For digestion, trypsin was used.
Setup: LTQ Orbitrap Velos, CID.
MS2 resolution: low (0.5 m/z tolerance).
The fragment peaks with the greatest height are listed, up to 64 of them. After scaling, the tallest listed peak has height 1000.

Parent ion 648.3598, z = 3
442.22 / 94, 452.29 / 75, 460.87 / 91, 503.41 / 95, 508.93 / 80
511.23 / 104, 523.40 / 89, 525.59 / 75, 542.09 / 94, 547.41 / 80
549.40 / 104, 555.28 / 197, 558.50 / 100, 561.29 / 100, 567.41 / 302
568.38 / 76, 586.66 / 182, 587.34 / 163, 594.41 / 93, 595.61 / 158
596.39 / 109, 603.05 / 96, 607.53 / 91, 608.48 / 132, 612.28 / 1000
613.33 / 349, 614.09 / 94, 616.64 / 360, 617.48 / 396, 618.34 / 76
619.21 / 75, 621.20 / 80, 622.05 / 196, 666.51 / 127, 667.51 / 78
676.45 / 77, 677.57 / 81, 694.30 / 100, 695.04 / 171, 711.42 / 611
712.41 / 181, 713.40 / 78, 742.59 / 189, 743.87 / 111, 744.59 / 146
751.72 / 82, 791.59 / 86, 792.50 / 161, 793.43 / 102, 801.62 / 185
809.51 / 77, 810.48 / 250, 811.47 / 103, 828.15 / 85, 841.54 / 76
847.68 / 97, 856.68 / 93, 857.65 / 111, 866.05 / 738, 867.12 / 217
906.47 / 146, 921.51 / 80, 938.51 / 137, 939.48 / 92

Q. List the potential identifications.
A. VLEDGK(+8)QQVQVVGLQER(+10)
Chance of being right: 99%

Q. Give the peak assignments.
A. 612.28: y5, 866.05: y15(2+), 711.42: y6, 616.64: b11(2+), 613.33: y5+i, 567.41: b10(2+), 810.48: y7, 555.28: y4, 801.62: y14(2+), 712.41: y6+i, 695.04: b13(2+), 792.50: y7-H2O or y14-H2O(2+), 906.47: b8, 938.51: y8, 666.51: b12(2+), 743.87: y13(2+), 811.47: y7+i, 503.41: b9(2+), 442.22: y3, 939.48: y8+i, 921.51: y8-NH3

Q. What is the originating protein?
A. Kinesin-like protein KIF2A (KIF2A, O00139), residues 386 to 402.

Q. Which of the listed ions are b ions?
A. b8, b9, b10, b11, b12 and b13.